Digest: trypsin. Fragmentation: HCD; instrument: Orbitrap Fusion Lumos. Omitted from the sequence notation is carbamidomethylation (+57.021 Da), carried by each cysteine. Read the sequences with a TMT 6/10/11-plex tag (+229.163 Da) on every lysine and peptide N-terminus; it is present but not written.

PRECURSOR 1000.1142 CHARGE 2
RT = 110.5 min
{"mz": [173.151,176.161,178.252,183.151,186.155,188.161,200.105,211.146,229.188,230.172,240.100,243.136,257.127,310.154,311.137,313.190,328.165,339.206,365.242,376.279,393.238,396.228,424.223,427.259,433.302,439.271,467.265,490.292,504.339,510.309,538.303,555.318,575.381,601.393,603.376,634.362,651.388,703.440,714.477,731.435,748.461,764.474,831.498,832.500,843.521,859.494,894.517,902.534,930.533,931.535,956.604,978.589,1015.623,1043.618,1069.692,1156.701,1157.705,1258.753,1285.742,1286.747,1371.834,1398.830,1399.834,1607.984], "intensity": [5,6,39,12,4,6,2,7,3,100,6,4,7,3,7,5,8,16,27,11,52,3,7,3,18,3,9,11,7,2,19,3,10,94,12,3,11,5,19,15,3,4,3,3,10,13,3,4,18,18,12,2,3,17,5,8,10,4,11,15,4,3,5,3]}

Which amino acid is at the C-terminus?
Lysine, symbol K.

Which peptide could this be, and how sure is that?
YPIQQAILEIPAGK 99%

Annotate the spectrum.
230.172 [tag ion] | 601.393 [y4] | 393.238 [b1] | 365.242 [a1] | 714.477 [y5] | 538.303 [internal-PIQQA] | 931.535 [b6+i] | 433.302 [y2] | 930.533 [b6] | 1043.618 [b7] | 339.206 [internal-PIQ] | 1286.747 [b9+i] | 731.435 [b4] | 859.494 [b5] | 183.151 [internal-PI-CO] | 603.376 [b3] | 956.604 [y7] | 1285.742 [b9] | 651.388 [internal-PIQQAI] | 490.292 [b2] | 376.279 [y1] | 575.381 [a3] | 843.521 [y6] | 1157.705 [b8+i] | 467.265 [internal-PIQQ] | 1156.701 [b8] | 328.165 [internal-QQA] | 257.127 [internal-QQ] | 211.146 [internal-PI] | 504.339 [y3] | 313.190 [internal-QAI] | 703.440 [a4] | 1069.692 [y8] | 1399.834 [b10+i] | 902.534 [a6] | 243.136 [internal-LE] | 1398.830 [b10] | 427.259 [internal-AILE] | 1015.623 [a7] | 831.498 [a5] | 200.105 [internal-QA]